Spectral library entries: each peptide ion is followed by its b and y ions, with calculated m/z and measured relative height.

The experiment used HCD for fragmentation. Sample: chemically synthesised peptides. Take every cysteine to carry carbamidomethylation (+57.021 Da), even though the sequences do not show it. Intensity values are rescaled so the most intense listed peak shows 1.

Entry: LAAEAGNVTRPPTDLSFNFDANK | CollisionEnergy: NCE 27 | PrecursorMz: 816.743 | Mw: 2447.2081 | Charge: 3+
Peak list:
147.113 0.036 y1
185.128 0.471 b2
256.166 0.244 b3
261.156 0.061 y2
332.193 0.121 y3
385.208 0.175 b4
447.220 0.040 y4
456.245 0.102 b5
492.267 0.022 b10 2+
513.267 0.033 b6
594.288 0.042 y5
627.310 0.035 b7
697.357 0.020 b14 2+
708.331 0.088 y6
726.378 0.057 b8
733.352 0.226 y13 2+
797.415 0.014 b16 2+
811.402 0.187 y14 2+
827.426 0.014 b9
855.400 0.053 y7
861.926 0.673 y15 2+
911.460 0.307 y16 2+
942.432 0.091 y8
968.482 0.245 y17 2+
983.527 0.120 b10
996.992 1.000 y18 2+
1032.511 0.884 y19 2+
1055.516 0.109 y9
1097.032 0.425 y20 2+
1132.551 0.443 y21 2+
1168.069 0.150 y22 2+
1465.696 0.080 y13

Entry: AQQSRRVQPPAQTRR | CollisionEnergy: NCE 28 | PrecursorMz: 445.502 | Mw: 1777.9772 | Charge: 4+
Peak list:
175.119 0.229 y1
200.103 0.169 b2
318.846 0.161 b8 3+
351.197 0.072 b9 3+
351.537 0.064 y9 3+
364.202 0.151 b6 2+
364.712 0.058 y6 2+
403.571 0.093 y10 3+
413.238 0.346 y7 2+
413.736 0.147 b7 2+
432.268 0.057 y3
477.267 0.108 y8 2+
477.765 1.000 b8 2+
526.802 0.151 y9 2+
527.301 0.140 y13 3+
535.629 0.596 b14 3+
610.336 0.294 b11 2+
674.366 0.052 b12 2+

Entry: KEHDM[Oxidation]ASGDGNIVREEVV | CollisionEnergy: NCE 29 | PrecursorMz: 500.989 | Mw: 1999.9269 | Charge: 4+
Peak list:
118.086 1.000 y1
217.155 0.085 y2
258.145 0.022 b2
329.137 0.042 b5 2+
364.655 0.101 b6 2+
395.204 0.059 b3
408.171 0.183 b7 2+
436.682 0.055 b8 2+
494.195 0.291 b9 2+
509.572 0.057 b14 3+
510.231 0.093 b4
522.706 0.215 b10 2+
552.586 0.143 b15 3+
579.728 0.613 b11 2+
595.600 0.533 b16 3+
631.341 0.177 y5
636.270 0.139 b12 2+
730.409 0.280 y6
828.376 0.078 b15 2+
843.493 0.040 y7
892.897 0.833 b16 2+
987.384 0.029 b9
1158.448 0.067 b11